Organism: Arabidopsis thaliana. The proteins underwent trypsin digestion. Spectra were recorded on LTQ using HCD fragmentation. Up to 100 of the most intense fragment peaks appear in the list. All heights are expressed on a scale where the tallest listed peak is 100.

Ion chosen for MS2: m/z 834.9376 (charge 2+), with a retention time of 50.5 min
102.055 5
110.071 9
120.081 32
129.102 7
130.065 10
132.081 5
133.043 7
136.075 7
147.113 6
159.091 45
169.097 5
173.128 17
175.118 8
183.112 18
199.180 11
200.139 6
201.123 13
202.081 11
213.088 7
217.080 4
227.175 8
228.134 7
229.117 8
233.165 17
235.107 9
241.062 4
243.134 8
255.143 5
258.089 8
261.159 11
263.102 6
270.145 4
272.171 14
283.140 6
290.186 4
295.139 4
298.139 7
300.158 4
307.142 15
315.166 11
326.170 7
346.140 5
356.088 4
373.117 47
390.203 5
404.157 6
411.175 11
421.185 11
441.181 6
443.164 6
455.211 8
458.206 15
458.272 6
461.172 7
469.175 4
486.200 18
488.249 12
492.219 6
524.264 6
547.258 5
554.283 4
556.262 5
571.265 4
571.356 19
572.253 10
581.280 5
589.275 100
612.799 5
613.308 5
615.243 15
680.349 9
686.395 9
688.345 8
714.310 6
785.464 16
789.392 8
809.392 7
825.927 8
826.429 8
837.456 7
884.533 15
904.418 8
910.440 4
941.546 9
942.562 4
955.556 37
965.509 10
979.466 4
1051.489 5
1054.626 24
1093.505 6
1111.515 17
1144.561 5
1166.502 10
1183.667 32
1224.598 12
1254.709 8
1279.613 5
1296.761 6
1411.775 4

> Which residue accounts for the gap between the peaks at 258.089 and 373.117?
The observed gap, 115.028, agrees with the residue mass of aspartate (D), 115.027.

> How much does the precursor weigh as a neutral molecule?
Multiplying (m/z − 1.00728) by 2 gives a neutral mass of 1667.861 Da.

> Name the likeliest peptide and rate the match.
C[Carbamidomethyl]PDIEVAVVDISVPR - 99%

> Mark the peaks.
175.12 [y1]; 272.17 [y2]; 458.27 [y4]; 571.36 [y5]; 955.56 [y9]; 1054.63 [y10]; 1183.67 [y11]; 1296.76 [y12]; 1411.78 [y13]; 258.09 [b2]; 373.12 [b3]; 486.20 [b4]; 615.24 [b5]; 714.31 [b6]; 255.14 [y2-NH3]; 133.04 [a1]; 458.21 [a4]; 825.93 [precursor-H2O++]; 826.43 [precursor-NH3++]; 326.17 [PDI internal]; 455.21 [PDIE internal]; 554.28 [PDIEV internal]; 102.06 [imm E]
Likely interfering peptide: SWHLGVETSNIIDFDTVPANC[Carbamidomethyl]K (3+, m/z 835.07): 147.11 [y1]; 307.14 [y2]; 411.18 [b3]; 421.19 [y3]; 492.22 [y4]; 524.26 [b4]; 581.28 [b5]; 589.28 [y5]; 680.35 [b6]; 688.35 [y6]; 789.39 [y7]; 809.39 [b7]; 904.42 [y8]; 910.44 [b8]; 1051.49 [y9]; 1111.52 [b10]; 1224.60 [b11]